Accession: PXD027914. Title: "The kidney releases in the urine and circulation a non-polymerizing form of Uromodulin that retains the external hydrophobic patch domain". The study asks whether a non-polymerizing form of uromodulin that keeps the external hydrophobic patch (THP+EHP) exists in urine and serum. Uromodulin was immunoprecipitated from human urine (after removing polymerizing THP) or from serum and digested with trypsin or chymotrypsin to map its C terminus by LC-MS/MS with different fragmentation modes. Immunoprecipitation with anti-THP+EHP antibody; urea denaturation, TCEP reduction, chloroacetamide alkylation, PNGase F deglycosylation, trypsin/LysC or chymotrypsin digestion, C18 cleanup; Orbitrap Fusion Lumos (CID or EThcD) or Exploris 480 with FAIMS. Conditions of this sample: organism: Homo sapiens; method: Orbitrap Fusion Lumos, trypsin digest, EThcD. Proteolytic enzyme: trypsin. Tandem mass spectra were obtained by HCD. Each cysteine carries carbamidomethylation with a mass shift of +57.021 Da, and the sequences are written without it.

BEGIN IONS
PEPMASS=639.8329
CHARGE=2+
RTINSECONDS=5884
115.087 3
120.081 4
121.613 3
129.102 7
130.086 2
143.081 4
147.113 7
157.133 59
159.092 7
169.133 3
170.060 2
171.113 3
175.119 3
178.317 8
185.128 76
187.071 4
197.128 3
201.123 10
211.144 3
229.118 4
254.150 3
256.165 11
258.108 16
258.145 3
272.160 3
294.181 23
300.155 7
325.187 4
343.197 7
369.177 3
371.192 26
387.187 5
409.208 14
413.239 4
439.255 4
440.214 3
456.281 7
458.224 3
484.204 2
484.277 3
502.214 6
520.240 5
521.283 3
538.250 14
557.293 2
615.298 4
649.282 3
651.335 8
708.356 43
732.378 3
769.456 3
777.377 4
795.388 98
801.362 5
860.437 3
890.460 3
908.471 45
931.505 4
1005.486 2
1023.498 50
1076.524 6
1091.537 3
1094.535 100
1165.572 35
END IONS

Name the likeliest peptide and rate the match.
LAADLSGLEDFK - 0.99

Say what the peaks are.
115.087 = internal AA-CO, 120.081 = immonium F, 129.102 = y1-H2O, 130.086 = y1-NH3, 143.081 = internal AA, 147.113 = y1, 157.133 = a2, 171.113 = internal GL, 185.128 = b2, 187.071 = internal AD, 201.123 = internal LS, 229.118 = internal DL, 256.165 = b3, 258.108 = internal AAD, 258.145 = internal LSG, 294.181 = y2, 300.155 = internal ADL, 343.197 = a4, 371.192 = b4, 387.187 = internal ADLS, 409.208 = y3, 456.281 = a5, 484.277 = b5, 520.240 = y4-H2O, 538.250 = y4, 651.335 = y5, 708.356 = y6, 777.377 = y7-H2O, 795.388 = y7, 890.460 = y8-H2O, 908.471 = y8, 1005.486 = y9-H2O, 1023.498 = y9, 1076.524 = y10-H2O, 1094.535 = y10, 1165.572 = y11

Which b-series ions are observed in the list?
b2, b3, b4 and b5.

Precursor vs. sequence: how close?
We calculate m/z 639.8324, so the error is +0.7 ppm.